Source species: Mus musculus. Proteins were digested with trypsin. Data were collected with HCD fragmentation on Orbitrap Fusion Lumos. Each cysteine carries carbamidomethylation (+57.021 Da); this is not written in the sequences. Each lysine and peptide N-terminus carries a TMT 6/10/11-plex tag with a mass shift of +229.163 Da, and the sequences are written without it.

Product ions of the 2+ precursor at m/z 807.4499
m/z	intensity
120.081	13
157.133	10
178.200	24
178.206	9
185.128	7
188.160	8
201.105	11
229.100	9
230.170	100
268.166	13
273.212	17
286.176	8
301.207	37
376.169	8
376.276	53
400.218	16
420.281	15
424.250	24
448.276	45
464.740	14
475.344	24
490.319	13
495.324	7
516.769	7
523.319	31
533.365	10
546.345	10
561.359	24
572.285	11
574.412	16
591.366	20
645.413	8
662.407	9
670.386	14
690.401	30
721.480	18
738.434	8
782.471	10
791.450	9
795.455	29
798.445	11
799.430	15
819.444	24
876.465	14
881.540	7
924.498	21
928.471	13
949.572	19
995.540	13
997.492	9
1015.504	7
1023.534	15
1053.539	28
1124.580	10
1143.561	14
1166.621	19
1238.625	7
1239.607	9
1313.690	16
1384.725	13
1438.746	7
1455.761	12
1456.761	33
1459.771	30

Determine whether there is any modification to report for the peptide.
No, none to report.

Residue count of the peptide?
Residues: 10.

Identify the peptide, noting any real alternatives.
AFLEEGFTNK
Reliability: 0.99

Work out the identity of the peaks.
y1 at 376.276 | y2 at 490.319 | y3 at 591.366 | y4 at 738.434 | y5 at 795.455 | y6 at 924.498 | y7 at 1053.539 | y8 at 1166.621 | y9 at 1313.690 | b1 at 301.207 | b2 at 448.276 | b3 at 561.359 | b4 at 690.401 | b5 at 819.444 | b6 at 876.465 | b7 at 1023.534 | b8 at 1124.580 | b9 at 1238.625 | a1 at 273.212 | a2 at 420.281 | a3 at 533.365 | a4 at 662.407 | a5 at 791.450 | a7 at 995.540 | p-H2O++ at 798.445 | immonium F at 120.081 | cleaved tag at 230.170
Another precursor seems to contribute: GHVFEESQVAGTPMFVVK [z=3] - b2 at 424.250 | y2 at 475.344 | b3 at 523.319 | y3 at 574.412 | b4 at 670.386 | y4 at 721.480 | b5 at 799.430 | b6 at 928.471 | y6 at 949.572 | b7 at 1015.504 | b8 at 1143.561